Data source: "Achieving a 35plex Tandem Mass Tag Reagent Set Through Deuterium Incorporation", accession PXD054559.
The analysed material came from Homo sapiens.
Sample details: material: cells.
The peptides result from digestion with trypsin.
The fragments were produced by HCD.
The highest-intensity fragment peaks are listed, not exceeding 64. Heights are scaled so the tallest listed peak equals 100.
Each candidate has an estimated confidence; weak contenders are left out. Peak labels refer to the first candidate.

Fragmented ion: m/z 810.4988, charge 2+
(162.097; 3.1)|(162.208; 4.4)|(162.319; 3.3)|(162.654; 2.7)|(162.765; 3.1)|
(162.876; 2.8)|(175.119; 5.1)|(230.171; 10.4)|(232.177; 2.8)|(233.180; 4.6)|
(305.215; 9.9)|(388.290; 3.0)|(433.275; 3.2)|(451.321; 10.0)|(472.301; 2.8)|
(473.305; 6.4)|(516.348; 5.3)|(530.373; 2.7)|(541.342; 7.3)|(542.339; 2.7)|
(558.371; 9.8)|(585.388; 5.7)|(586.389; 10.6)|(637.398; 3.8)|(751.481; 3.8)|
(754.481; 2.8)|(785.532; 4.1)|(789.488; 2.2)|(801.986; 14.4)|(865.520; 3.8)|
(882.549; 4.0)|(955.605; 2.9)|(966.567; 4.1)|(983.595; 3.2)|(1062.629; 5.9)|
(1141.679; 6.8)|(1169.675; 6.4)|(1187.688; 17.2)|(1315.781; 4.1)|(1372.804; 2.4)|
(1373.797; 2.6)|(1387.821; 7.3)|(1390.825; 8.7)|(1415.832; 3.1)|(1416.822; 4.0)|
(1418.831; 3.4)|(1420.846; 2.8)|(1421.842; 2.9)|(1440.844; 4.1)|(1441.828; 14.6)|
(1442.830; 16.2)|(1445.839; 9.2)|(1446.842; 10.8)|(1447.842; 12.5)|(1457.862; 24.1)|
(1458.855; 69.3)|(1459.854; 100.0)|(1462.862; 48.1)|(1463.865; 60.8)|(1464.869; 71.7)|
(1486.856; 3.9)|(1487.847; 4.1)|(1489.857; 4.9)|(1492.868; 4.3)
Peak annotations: {"451.321": "y1", "637.398": "y2", "1062.629": "y6", "558.371": "b2", "882.549": "b5", "983.595": "b6", "1169.675": "b7", "541.342": "b2-NH3", "751.481": "b4-NH3", "865.520": "b5-NH3", "966.567": "b6-NH3", "530.373": "a2", "955.605": "a6", "1141.679": "a7", "801.986": "precursor-NH3++", "305.215": "tag ion"}
Proposed sequence: [+304.2071]-PRPLNTWK[+304.2071] - 45% or something else - 55%
Measured neutral mass: 1618.983 Da